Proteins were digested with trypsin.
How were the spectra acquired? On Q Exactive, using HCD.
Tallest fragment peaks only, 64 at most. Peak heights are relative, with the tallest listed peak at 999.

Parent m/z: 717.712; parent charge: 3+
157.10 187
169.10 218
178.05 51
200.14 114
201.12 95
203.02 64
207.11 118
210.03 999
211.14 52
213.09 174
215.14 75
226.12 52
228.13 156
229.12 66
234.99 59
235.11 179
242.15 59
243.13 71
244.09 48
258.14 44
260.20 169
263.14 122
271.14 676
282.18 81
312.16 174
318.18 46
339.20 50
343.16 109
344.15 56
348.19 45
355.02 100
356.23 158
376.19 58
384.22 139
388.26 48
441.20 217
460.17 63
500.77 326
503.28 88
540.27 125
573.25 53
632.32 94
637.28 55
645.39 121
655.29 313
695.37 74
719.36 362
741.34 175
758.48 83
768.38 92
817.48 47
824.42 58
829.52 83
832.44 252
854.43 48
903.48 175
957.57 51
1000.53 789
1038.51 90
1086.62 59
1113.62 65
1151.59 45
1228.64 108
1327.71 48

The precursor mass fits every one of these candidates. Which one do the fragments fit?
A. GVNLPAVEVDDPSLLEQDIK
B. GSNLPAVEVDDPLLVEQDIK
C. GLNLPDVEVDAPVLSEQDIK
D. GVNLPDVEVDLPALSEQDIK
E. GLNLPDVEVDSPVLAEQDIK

Candidate D. A count of matched b and y ions gives 6 for A, 5 for B, 5 for C, 18 for D and 3 for E.

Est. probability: 99%
Annotated peaks:
* 157.10 = b2
* 169.10 = internal PA
* 200.14 = internal NL-CO
* 201.12 = internal LS
* 211.14 = internal LP
* 213.09 = internal PD
* 228.13 = internal NL
* 229.12 = internal VE
* 244.09 = internal QD
* 260.20 = y2
* 271.14 = b3
* 282.18 = internal LPA
* 312.16 = internal PDV
* 344.15 = internal DVE
* 356.23 = a4
* 384.22 = b4
* 441.20 = internal PDVE
* 460.17 = internal SEQD
* 500.77 = y9++
* 503.28 = y4
* 540.27 = internal PDVEV
* 632.32 = y5
* 655.29 = internal PDVEVD
* 695.37 = b7
* 719.36 = y6
* 824.42 = b8
* 832.44 = y7
* 903.48 = y8
* 1000.53 = y9
* 1038.51 = b10
* 1113.62 = y10
* 1151.59 = b11
* 1228.64 = y11
* 1327.71 = y12